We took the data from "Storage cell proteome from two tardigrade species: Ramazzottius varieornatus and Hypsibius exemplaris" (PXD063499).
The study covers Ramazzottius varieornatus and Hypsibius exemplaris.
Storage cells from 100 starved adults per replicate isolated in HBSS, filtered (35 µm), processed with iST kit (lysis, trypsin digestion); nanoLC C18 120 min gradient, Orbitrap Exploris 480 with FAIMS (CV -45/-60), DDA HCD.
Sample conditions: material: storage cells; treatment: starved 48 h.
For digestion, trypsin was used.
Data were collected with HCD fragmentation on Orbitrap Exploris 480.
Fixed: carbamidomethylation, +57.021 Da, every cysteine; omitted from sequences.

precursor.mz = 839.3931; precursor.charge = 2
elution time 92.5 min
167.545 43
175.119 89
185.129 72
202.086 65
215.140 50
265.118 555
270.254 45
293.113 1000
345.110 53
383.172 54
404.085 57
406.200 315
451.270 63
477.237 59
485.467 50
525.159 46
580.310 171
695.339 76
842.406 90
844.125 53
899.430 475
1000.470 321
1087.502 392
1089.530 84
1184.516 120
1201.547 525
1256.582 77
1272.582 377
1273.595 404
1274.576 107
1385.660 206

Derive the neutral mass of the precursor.
By the relation M = (m/z − 1.00728) × 2, M is 1676.772 Da.

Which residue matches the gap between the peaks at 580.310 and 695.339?
Observed difference: 115.029. Matching residue: aspartate (D). Residue mass: 115.027.

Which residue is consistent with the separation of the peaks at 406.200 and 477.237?
The observed gap, 71.037, agrees with the residue mass of alanine (A), 71.037.

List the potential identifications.
1. YELANSTGFDEYLR, probability 99%

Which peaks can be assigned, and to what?
293.113 -> b2 | 265.118 -> a2 | 1201.547 -> y10 | 899.430 -> y7 | 1273.595 -> y11 M+1 | 1087.502 -> y9 | 1272.582 -> y11 | 1000.470 -> y8 | 406.200 -> b3 | 1385.660 -> y12 | 580.310 -> y4 | 1184.516 -> y10-NH3 | 842.406 -> y6 | 175.119 -> y1 | 695.339 -> y5 | 185.129 -> int(LA) | 451.270 -> y3 | 477.237 -> b4

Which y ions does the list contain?
y1, y3, y4, y5, y6, y7, y8, y9, y10, y11 and y12.

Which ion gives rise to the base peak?
The ion b2 accounts for m/z 293.113: the first 2 residues (YE), charge 1+.

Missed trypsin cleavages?
No missed cleavages.

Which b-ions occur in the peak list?
b2, b3 and b4.